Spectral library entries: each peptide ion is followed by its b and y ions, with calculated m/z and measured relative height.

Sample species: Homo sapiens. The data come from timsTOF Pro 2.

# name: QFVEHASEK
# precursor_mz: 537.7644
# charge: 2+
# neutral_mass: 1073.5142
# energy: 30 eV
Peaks
	276.134   13 b2
	504.245   9 b4
	712.341   13 b6
	799.373   44 b7
	799.394   100 y7
	946.463   8 y8

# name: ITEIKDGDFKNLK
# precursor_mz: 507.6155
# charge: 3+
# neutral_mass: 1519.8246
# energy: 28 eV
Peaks
	325.205   41 y5^2
	344.182   21 b3
	374.240   39 y3
	411.229   6 y7^2
	502.335   13 y4
	532.790   48 y9^2
	589.332   69 y10^2
	631.325   20 b11^2
	649.403   15 y5
	653.854   32 y11^2
	704.378   100 y12^2
	821.452   34 y7
	872.436   13 b8
	936.479   46 y8
	1064.573   49 y9
	1177.658   21 y10

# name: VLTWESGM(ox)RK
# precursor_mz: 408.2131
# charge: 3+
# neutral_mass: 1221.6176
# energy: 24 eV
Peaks
	303.214   48 y2
	455.216   88 y7^2
	500.287   91 b4
	505.740   99 y8^2
	507.271   75 y4
	562.282   100 y9^2
	594.303   33 y5
	723.345   100 y6
	909.425   11 y7

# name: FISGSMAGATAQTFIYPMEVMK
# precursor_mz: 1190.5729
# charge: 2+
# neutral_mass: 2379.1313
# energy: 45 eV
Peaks
	377.222   43 y3
	492.245   55 b5
	623.286   73 b6
	694.323   35 b7
	734.358   56 y6
	751.344   45 b8
	822.381   58 b9
	897.421   46 y7
	994.466   40 b11
	1010.505   27 y8
	1122.525   80 b12
	1157.573   56 y9
	1223.573   55 b13
	1258.621   66 y10
	1386.680   75 y11
	1646.788   100 b16
	1686.823   48 y15

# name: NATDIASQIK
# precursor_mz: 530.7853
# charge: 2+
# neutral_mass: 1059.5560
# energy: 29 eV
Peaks
	287.135   18 b3
	388.255   10 y3
	402.162   59 b4
	475.287   46 y4
	515.246   12 b5
	546.325   27 y5
	586.283   40 b6
	659.409   100 y6
	774.436   47 y7
	801.374   28 b8
	875.483   83 y8
	914.458   31 b9
	946.520   28 y9

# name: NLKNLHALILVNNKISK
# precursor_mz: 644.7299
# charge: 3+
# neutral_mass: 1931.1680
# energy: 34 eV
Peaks
	228.134   33 b2
	234.145   33 y2
	347.229   22 y3
	352.208   37 y6^2
	356.229   46 b3
	360.711   57 b6^2
	396.230   98 b7^2
	452.772   89 b8^2
	470.272   29 b4
	509.314   100 b9^2
	514.827   33 y9^2
	565.856   41 b10^2
	571.369   47 y10^2
	583.356   38 b5
	589.367   31 y5
	606.887   8 y11^2
	615.390   69 b11^2
	672.411   34 b12^2
	675.417   37 y12^2
	703.410   38 y6
	720.415   50 b6
	729.433   46 b13^2
	731.959   16 y13^2
	788.980   46 y14^2
	791.452   42 b7
	793.480   41 b14^2
	802.478   69 y7
	850.023   32 b15^2
	853.028   64 y15^2
	893.539   68 b16^2
	904.536   14 b8
	915.562   67 y8
	1017.620   13 b9
	1028.646   63 y9
	1130.704   14 b10
	1141.730   36 y10
	1212.767   15 y11

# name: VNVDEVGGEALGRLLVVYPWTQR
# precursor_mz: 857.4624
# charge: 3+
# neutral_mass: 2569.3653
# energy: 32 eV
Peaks
	344.182   64 y5^2
	428.214   69 b4
	524.782   71 y8^2
	557.257   93 b5
	590.305   80 y4
	656.325   48 b6
	687.357   84 y5
	705.373   100 b14^2
	713.346   34 b7
	744.428   74 y12^2
	761.915   92 b15^2
	811.449   86 b16^2
	836.488   82 y14^2
	850.421   56 y6
	860.983   52 b17^2
	929.520   67 y16^2
	942.515   49 b18^2
	949.489   11 y7
	958.031   70 y17^2
	970.448   28 b10
	1007.565   14 y18^2
	1048.557   43 y8
	1072.087   38 y19^2
	1129.600   45 y20^2
	1179.134   32 y21^2

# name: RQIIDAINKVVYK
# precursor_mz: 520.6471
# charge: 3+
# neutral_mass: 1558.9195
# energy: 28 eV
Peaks
	256.171   16 b4^2
	285.167   16 b2
	310.176   26 y2
	313.685   14 b5^2
	349.203   12 b6^2
	375.729   17 y6^2
	398.251   22 b3
	405.745   20 b7^2
	409.245   12 y3
	432.271   19 y7^2
	467.790   29 y8^2
	508.313   18 y4
	511.335   27 b4
	526.814   27 b9^2
	576.348   24 b10^2
	625.883   31 b11^2
	626.362   100 b5
	636.408   15 y5
	697.399   85 b6
	707.414   13 b12^2
	750.451   43 y6
	810.483   30 b7
	863.535   11 y7
	924.526   18 b8
	934.572   9 y8
	1049.599   13 y9
	1052.621   10 b9
	1151.690   3 b10
	1162.683   11 y10

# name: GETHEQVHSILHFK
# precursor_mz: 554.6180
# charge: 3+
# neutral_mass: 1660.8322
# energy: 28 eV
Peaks
	294.181   62 y2
	441.253   63 y7^2
	459.707   43 b8^2
	503.223   67 b9^2
	616.307   97 b11^2
	657.408   13 y5
	682.279   59 b6
	684.836   64 b12^2
	687.867   57 y11^2
	738.391   100 y12^2
	744.440   52 y6
	758.371   20 b13^2
	781.348   68 b7
	881.499   49 y7
	918.406   21 b8
	980.568   21 y8
	1118.522   91 b10
	1231.607   25 b11
	1237.669   44 y10

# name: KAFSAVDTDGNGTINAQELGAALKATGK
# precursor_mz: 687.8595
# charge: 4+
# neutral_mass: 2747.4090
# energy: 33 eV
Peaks
	305.182   73 y3
	376.219   35 y4
	408.751   63 y9^2
	505.277   100 b5
	582.270   72 b12^2
	604.345   47 b6
	686.383   63 y14^2
	688.435   45 y7
	719.372   29 b7
	742.925   60 y15^2
	759.472   41 y8
	816.494   20 y9
	878.981   40 y18^2
	935.447   17 b9

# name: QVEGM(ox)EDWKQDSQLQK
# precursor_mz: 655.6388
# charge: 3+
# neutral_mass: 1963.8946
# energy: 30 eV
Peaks
	388.255   14 y3
	487.767   53 y8^2
	516.314   40 y4
	580.807   70 y9^2
	603.346   46 y5
	638.320   50 y10^2
	690.276   15 b6
	702.841   43 y11^2
	718.373   17 y6
	776.359   42 y12^2
	804.870   43 y13^2
	805.303   24 b7
	845.872   57 b14^2
	846.432   15 y7
	869.391   100 y14^2
	918.925   24 y15^2
	991.383   29 b8

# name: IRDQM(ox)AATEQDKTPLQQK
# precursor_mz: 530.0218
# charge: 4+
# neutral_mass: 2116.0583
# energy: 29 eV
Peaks
	330.660   52 b5^2
	366.179   76 b6^2
	385.219   47 b3
	403.230   46 y3
	421.758   92 y7^2
	513.278   70 b4
	516.314   10 y4
	543.301   63 y9^2
	607.822   88 y10^2
	613.367   100 y5
	658.346   64 y11^2
	660.313   78 b5
	693.865   47 y12^2
	714.414   56 y6
	729.383   77 y13^2
	731.350   12 b6
	802.388   20 b7
	842.509   38 y7
	924.444   25 y16^2
	957.536   30 y8
	1032.478   32 b9